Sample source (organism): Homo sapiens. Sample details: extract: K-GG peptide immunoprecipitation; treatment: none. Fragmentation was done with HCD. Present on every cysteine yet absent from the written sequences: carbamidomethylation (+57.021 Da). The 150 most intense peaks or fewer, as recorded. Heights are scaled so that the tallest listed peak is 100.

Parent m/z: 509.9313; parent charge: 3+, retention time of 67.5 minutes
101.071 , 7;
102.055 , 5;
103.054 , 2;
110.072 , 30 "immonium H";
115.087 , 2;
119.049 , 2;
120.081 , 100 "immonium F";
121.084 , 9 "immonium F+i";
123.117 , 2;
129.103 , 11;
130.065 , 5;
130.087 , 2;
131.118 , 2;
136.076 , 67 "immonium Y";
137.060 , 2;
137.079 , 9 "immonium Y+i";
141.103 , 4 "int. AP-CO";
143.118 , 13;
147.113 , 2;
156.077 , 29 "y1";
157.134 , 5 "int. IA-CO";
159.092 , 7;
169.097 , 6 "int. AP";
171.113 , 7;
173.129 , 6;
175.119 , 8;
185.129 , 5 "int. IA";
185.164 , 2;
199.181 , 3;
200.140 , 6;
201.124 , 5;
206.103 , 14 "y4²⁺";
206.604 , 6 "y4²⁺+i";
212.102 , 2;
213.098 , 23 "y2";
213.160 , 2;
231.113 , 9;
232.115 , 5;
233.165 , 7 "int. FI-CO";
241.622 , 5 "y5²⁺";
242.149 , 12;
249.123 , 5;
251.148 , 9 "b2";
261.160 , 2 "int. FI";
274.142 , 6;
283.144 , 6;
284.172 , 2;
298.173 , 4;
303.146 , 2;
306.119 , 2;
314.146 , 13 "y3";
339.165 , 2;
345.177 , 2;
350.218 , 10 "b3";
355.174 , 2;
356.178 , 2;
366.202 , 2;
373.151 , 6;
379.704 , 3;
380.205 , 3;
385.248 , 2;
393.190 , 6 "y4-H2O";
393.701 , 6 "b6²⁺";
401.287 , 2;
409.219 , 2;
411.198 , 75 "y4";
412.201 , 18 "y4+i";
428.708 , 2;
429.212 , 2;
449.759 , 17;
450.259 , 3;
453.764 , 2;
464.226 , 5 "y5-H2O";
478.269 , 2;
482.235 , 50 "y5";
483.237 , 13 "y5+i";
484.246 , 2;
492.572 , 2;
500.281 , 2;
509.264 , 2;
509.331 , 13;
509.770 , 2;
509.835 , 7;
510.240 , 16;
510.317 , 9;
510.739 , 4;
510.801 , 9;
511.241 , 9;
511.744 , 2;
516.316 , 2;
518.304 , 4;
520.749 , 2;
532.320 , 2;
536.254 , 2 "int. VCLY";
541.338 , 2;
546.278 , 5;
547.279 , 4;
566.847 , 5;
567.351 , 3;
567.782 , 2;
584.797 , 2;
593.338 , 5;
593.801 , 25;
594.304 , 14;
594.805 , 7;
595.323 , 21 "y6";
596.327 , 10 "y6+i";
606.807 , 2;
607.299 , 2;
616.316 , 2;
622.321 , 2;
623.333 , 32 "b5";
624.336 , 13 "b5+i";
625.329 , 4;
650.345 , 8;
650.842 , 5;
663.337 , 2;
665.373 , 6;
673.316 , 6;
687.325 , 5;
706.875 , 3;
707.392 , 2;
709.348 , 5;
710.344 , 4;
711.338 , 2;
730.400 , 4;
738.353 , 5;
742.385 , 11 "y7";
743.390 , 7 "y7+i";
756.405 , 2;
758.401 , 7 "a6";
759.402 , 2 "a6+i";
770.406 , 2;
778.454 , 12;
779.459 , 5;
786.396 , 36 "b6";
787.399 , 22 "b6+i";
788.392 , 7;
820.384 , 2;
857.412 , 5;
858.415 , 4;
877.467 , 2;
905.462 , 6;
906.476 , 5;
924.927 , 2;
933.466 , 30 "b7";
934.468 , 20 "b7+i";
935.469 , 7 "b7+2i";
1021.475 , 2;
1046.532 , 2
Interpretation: IHVCLYFIAPTGH (secure, 99%)
Modifications: only the fixed ones
Theoretical neutral mass: 1526.7704 Da
Mass error: +1.1 ppm
Explained intensity: 60%
Source protein: Septin-6 (SEPTIN6, Q14141)
Observed mass: 1526.772 Da
Residues the ladder does not order: I1-H2, C4-L5